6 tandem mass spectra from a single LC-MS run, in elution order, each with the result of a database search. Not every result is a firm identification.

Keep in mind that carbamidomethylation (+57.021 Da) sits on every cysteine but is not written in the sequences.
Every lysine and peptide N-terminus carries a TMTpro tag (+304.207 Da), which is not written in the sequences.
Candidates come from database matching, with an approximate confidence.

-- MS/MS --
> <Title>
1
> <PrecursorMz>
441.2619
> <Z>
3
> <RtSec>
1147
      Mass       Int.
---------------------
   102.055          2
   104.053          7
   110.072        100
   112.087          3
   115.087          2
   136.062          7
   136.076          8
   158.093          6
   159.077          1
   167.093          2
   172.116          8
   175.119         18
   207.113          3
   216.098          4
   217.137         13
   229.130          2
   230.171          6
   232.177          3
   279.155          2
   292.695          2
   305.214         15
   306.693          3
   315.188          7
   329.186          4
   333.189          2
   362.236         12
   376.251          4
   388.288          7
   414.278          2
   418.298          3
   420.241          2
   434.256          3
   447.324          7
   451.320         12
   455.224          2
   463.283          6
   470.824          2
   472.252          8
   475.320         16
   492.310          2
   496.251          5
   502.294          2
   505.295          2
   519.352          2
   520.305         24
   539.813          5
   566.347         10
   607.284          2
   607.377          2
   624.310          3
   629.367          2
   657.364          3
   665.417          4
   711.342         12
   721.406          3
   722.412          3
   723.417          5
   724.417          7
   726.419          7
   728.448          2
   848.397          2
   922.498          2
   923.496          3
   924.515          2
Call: ASGHVDK
Estimated confidence: high, 90%
PTMs: only the fixed ones | Mass error: -0.6 ppm | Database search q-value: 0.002 | Neutral mass: 1320.764 Da
Ions assigned:
| m/z | ion |
|---|---|
| 110.072 | H immonium |
| 305.214 | whole tag |
| 329.186 | b4++ |
| 376.251 | b1 |
| 451.320 | y1 |
| 463.283 | b2 |
| 492.310 | a3 |
| 502.294 | b3-H2O |
| 520.305 | b3 |
| 566.347 | y2 |
| 629.367 | a4 |
| 657.364 | b4 |
| 665.417 | y3 |

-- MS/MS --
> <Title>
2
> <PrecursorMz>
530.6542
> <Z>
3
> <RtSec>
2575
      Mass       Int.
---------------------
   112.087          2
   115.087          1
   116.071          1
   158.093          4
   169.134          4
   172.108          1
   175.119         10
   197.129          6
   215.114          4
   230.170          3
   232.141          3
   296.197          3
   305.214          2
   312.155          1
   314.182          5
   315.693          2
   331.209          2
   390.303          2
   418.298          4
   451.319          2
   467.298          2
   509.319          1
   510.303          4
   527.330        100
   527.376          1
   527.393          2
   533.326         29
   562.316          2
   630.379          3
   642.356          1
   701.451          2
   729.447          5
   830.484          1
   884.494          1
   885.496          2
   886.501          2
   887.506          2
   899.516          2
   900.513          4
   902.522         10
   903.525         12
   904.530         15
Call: unknown
Neutral mass: 1588.941 Da

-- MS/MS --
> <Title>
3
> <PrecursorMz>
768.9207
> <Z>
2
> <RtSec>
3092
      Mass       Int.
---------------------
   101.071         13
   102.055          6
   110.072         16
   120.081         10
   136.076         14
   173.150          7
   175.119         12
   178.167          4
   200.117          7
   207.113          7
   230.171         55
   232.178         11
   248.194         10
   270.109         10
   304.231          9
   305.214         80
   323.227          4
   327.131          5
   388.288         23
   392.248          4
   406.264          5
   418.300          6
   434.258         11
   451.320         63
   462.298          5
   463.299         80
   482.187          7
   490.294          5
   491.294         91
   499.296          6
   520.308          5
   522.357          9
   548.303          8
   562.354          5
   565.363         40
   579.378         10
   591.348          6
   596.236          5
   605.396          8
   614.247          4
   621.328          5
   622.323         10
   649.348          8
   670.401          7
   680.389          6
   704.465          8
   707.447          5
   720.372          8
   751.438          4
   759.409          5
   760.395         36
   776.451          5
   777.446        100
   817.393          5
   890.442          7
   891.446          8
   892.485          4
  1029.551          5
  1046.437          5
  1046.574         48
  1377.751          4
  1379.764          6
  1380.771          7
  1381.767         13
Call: WPGDPDNK
Estimated confidence: high, 90%
PTMs: only the fixed ones | Mass error: +2.5 ppm | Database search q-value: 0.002 | Neutral mass: 1535.827 Da
Ions assigned:
| m/z | ion |
|---|---|
| 270.109 | int. PGD |
| 305.214 | whole tag |
| 327.131 | int. PDN |
| 451.320 | y1 |
| 463.299 | a1 |
| 482.187 | int. PGDPD |
| 491.294 | b1 |
| 565.363 | y2 |
| 596.236 | int. PGDPDN |
| 680.389 | y3 |
| 760.395 | b4 |
| 777.446 | y4 |

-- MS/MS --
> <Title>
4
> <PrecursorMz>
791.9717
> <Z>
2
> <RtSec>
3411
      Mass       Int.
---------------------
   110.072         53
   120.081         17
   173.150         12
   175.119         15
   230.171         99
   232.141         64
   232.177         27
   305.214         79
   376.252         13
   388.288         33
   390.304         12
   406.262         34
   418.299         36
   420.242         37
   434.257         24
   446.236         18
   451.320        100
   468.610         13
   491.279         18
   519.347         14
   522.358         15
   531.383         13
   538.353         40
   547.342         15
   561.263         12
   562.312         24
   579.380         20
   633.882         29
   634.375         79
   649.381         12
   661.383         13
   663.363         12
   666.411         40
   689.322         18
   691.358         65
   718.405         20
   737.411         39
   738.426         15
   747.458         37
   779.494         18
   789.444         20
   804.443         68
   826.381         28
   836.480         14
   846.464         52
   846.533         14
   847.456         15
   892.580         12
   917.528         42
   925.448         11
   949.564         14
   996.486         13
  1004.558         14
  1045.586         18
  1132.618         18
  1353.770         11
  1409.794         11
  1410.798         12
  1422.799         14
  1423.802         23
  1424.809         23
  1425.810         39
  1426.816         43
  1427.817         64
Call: DAAELIQSK
Estimated confidence: very high, 99%
PTMs: only the fixed ones | Mass error: +4.1 ppm | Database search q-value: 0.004 | Neutral mass: 1581.929 Da
Ions assigned:
| m/z | ion |
|---|---|
| 305.214 | whole tag |
| 420.242 | b1 |
| 451.320 | y1 |
| 491.279 | b2 |
| 538.353 | y2 |
| 562.312 | b3 |
| 649.381 | y3-NH3 |
| 663.363 | a4 |
| 666.411 | y3 |
| 691.358 | b4 |
| 779.494 | y4 |
| 804.443 | b5 |
| 892.580 | y5 |
| 917.528 | b6 |
| 1045.586 | b7 |
| 1132.618 | b8 |

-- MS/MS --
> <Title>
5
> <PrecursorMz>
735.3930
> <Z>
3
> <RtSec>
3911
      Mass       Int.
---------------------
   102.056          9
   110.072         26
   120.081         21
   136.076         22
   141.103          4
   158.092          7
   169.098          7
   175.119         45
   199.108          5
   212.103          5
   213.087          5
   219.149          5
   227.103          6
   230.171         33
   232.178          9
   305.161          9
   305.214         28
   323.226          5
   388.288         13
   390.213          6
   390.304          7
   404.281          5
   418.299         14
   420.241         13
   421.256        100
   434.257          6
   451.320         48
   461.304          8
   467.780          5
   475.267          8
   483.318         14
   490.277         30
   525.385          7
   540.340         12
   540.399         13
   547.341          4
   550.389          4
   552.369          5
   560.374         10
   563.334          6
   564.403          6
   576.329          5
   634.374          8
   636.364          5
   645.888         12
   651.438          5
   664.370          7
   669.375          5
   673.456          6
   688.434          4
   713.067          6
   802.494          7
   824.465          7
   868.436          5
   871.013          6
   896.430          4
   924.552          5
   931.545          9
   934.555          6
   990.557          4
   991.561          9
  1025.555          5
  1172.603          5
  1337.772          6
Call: no confident match
Neutral mass: 2203.157 Da

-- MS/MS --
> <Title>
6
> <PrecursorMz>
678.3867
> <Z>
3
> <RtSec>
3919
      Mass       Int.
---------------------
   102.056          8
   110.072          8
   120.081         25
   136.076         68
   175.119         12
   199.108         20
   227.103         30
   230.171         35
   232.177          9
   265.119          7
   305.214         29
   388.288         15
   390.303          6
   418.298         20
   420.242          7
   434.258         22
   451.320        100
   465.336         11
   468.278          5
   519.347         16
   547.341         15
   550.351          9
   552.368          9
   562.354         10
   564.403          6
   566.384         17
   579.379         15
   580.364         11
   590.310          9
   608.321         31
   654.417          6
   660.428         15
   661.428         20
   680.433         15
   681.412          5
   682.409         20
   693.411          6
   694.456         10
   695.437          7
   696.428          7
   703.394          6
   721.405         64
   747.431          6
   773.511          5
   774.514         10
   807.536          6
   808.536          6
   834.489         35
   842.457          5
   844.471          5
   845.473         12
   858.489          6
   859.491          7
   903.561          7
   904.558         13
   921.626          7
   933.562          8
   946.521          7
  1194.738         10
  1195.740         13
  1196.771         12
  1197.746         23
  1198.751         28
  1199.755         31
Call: no reliable match
Neutral mass: 2032.138 Da

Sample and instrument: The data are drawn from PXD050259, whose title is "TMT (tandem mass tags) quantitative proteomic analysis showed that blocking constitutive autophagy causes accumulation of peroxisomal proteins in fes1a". The sample is from Arabidopsis thaliana. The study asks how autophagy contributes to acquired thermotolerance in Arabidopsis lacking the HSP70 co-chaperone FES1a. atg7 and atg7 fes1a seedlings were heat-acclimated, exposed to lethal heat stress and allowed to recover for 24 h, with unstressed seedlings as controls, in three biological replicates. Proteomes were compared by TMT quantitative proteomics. Recorded for this sample: material: seedlings; medium: MS solid medium. For digestion, trypsin was used. Instrument and fragmentation method: Q Exactive HF, HCD.